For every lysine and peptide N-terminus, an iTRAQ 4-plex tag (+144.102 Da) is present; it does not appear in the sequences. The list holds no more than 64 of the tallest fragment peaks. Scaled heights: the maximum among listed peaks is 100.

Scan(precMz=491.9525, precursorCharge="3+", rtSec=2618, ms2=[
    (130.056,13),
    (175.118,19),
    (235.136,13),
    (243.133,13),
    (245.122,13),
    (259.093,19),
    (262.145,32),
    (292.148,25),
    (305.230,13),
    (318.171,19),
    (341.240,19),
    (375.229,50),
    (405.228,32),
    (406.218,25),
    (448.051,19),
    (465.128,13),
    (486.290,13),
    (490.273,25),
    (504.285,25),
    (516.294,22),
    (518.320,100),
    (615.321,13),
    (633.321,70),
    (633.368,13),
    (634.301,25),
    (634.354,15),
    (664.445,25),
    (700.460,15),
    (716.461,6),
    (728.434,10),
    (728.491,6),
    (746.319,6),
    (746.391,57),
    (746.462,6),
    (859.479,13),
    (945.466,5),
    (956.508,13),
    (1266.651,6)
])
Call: M(ox)ILPIIEELSR (0.99)
Mods: oxidation on M1; Theoretical neutral mass: 1472.8394 Da; Share of listed intensity explained: 66%; Protein match: Thioredoxin (COLO4_09407, A0A1R3KC15); Location: 109-119; Species: Corchorus olitorius; Measured neutral mass: 1472.836 Da
Assigned peaks:
- y(1), 175.118
- y(2), 262.145
- y(3), 375.229
- y(4), 504.285
- y(5), 633.321
- y(6), 746.391
- y(7), 859.479
- y(8), 956.508
- b(1), 292.148
- b(2), 405.228
- b(3), 518.320
- b(5), 728.434
- y(2)-NH3, 245.122
- y(5)-H2O, 615.321
- b(5)-CH4SO, 664.445
- p-NH3+++, 486.290
- int IE, 243.133
- int EE, 259.093

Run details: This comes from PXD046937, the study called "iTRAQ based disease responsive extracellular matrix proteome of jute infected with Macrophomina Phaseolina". This one is from Corchorus olitorius. ECM proteins extracted with CaCl2 buffer from seedlings, acetone washed, trypsin digested, iTRAQ 4-plex labelled, pooled, SCX fractionated into 8 fractions, nanoLC-MS/MS on TripleTOF 6600 in IDA mode. Recorded for this sample: run type: fraction series; material: seedling extracellular matrix; extract: CaCl2-extracted cell wall proteins; itraq mix: uninfected control (114), Macrophomina phaseolina infected 24 h (115), 48 h (116), 96 h (117); fraction: SCX fraction 7. The digest was prepared with trypsin. Source instrument: TripleTOF 6600.